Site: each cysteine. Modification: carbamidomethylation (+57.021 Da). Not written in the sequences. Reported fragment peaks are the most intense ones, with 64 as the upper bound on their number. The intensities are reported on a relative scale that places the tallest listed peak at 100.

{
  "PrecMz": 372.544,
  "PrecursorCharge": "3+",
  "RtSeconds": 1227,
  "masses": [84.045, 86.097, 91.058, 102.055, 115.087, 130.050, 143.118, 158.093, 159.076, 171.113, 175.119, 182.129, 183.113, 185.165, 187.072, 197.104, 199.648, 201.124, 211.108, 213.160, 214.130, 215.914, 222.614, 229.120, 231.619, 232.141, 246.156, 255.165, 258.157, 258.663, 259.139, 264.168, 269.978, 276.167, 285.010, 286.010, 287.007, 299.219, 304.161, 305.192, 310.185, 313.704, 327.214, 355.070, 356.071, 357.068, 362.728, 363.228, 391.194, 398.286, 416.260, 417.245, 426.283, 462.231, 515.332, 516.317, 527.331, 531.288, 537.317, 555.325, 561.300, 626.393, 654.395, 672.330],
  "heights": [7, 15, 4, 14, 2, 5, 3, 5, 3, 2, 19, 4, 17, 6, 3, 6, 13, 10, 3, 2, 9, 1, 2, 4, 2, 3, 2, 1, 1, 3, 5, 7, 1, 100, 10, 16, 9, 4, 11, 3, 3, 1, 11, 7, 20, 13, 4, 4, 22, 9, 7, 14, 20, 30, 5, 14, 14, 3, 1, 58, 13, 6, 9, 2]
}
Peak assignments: 175.119: y1 +R, 276.167: y2 +T, 391.194: y3 +D, 462.231: y4 +A, 231.619: y4^2, 561.300: y5 +V, 214.130: b2 +GR, 327.214: b3 +L, 426.283: b4 +V, 555.325: b5 +E, 654.395: b6 +V, 158.093: y1-NH3, 258.157: y2-H2O, 259.139: y2-NH3, 222.614: y4-H2O^2, 672.330: y6-H2O, 197.104: b2-NH3, 310.185: b3-NH3, 537.317: b5-H2O, 299.219: a3, 398.286: a4, 527.331: a5, 143.118: internal VA-CO, 159.076: internal AD-CO, 171.113: internal VA, 185.165: internal LV-CO, 187.072: internal AD, 201.124: internal VE-CO, 211.108: internal VE-H2O, 213.160: internal LV, 229.120: internal VE, 84.045: immonium E-H2O, 86.097: immonium L/I, 102.055: immonium E
Plausible peptides:
- GRLVEVADTR (confidence 0.99)
Modified residues: none; Calculated mass: 1114.6095 Da; Bond coverage: 8 of 9; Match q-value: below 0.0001; Organism: Frankia alni; Observed mass: 1114.610 Da

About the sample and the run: This sample is of Frankia alni ACN14a origin. Experimental condition: strain: ACN14a. Digestion protease: trypsin. The spectra were recorded on Q Exactive.